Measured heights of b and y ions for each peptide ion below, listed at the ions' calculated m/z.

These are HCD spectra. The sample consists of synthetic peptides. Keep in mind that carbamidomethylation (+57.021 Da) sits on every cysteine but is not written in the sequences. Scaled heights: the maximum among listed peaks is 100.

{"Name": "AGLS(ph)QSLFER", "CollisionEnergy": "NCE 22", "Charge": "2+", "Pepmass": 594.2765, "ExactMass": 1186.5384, "data": [[129.066, 3, "b2+"], [175.119, 33, "y1+"], [242.150, 31, "b3+"], [304.162, 43, "y2+"], [390.206, 5, "y6++"], [409.148, 11, "b4+"], [451.230, 95, "y3+"], [473.705, 4, "y7++"], [530.247, 40, "y8++"], [537.207, 10, "b5+"], [558.758, 34, "y9++"], [564.314, 41, "y4+"], [624.239, 8, "b6+"], [651.346, 100, "y5+"], [737.323, 10, "b7+"], [779.405, 37, "y6+"], [884.391, 4, "b8+"], [946.403, 63, "y7+"], [1013.434, 8, "b9+"]]}

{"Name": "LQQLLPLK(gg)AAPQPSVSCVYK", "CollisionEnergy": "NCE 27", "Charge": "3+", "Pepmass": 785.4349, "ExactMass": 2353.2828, "data": [[147.113, 3, "y1+"], [242.150, 46, "b2+"], [310.176, 5, "y2+"], [370.208, 34, "b3+"], [409.245, 2, "y3+"], [470.234, 11, "y8++"], [483.293, 31, "b4+"], [534.263, 2, "y9++"], [569.275, 3, "y4+"], [582.790, 27, "y10++"], [596.377, 36, "b5+"], [618.308, 6, "y11++"], [656.307, 9, "y5+"], [693.429, 2, "b6+"], [755.376, 2, "y6+"], [774.896, 7, "y13++"], [831.438, 2, "y14++"], [842.408, 5, "y7+"], [879.964, 100, "y15++"], [936.506, 30, "y16++"], [939.460, 83, "y8+"], [993.048, 7, "y17++"], [1057.077, 11, "y18++"], [1067.519, 4, "y9+"], [1164.572, 81, "y10+"], [1190.726, 9, "b10+"], [1235.609, 17, "y11+"], [1306.646, 14, "y12+"]]}

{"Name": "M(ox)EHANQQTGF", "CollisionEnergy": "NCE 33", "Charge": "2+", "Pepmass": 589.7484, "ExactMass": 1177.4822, "data": [[166.086, 100, "y1+"], [223.108, 92, "y2+"], [277.085, 5, "b2+"], [300.116, 8, "b5++"], [324.155, 27, "y3+"], [364.145, 66, "b6++"], [414.144, 25, "b3+"], [428.174, 16, "b7++"], [478.698, 15, "b8++"], [485.181, 25, "b4+"], [507.209, 6, "b9++"], [580.273, 7, "y5+"], [599.224, 51, "b5+"], [727.283, 82, "b6+"], [855.341, 65, "b7+"], [956.389, 13, "b8+"], [1013.411, 13, "b9+"]]}

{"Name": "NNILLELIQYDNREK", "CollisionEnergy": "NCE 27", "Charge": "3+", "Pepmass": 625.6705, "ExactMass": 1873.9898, "data": [[147.113, 1, "y1+"], [229.093, 34, "b2+"], [342.177, 19, "b3+"], [455.261, 2, "b4+"], [476.728, 2, "y7++"], [533.270, 4, "y8++"], [546.299, 3, "y4+"], [589.812, 7, "y9++"], [654.333, 24, "y10++"], [661.326, 3, "y5+"], [710.875, 63, "y11++"], [767.417, 100, "y12++"], [823.959, 44, "y13++"], [824.390, 4, "y6+"], [880.981, 6, "y14++"], [952.448, 8, "y7+"], [1065.532, 4, "y8+"], [1178.616, 1, "y9+"], [1307.659, 1, "y10+"]]}

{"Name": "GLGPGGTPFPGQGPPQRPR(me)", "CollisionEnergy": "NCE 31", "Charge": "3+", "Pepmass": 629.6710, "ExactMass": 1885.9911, "data": [[171.113, 3, "b2+"], [189.135, 2, "y1+"], [228.134, 2, "b3+"], [286.187, 1, "y2+"], [411.241, 1, "y7++"], [552.307, 15, "y10++"], [625.841, 5, "y11++"], [674.368, 100, "y12++"], [724.891, 11, "y13++"], [753.402, 14, "y14++"], [781.913, 25, "y15++"], [830.439, 8, "y16++"], [849.939, 2, "b18++"], [858.950, 11, "y17++"]]}

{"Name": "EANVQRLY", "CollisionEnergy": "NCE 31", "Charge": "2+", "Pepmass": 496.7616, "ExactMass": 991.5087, "data": [[182.081, 18, "y1+"], [201.087, 16, "b2+"], [315.130, 10, "b3+"], [339.700, 5, "y5++"], [451.266, 36, "y3+"], [579.325, 100, "y4+"], [678.393, 44, "y5+"], [698.358, 8, "b6+"], [792.436, 59, "y6+"], [863.473, 7, "y7+"]]}

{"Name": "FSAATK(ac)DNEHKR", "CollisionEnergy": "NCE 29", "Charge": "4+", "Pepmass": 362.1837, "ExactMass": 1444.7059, "data": [[175.119, 57, "y1+"], [220.640, 19, "y3++"], [235.108, 13, "b2+"], [285.161, 7, "y4++"], [303.214, 39, "y2+"], [306.145, 26, "b3+"], [323.502, 5, "y7+++"], [324.671, 2, "b6++"], [342.183, 40, "y5++"], [357.184, 9, "y8+++"], [377.182, 17, "b4+"], [399.696, 100, "y6++"], [440.273, 45, "y3+"], [484.749, 58, "y7++"], [535.273, 29, "y8++"], [569.315, 20, "y4+"], [570.791, 26, "y9++"], [606.310, 4, "y10++"], [683.358, 31, "y5+"], [798.385, 45, "y6+"], [968.491, 8, "y7+"]]}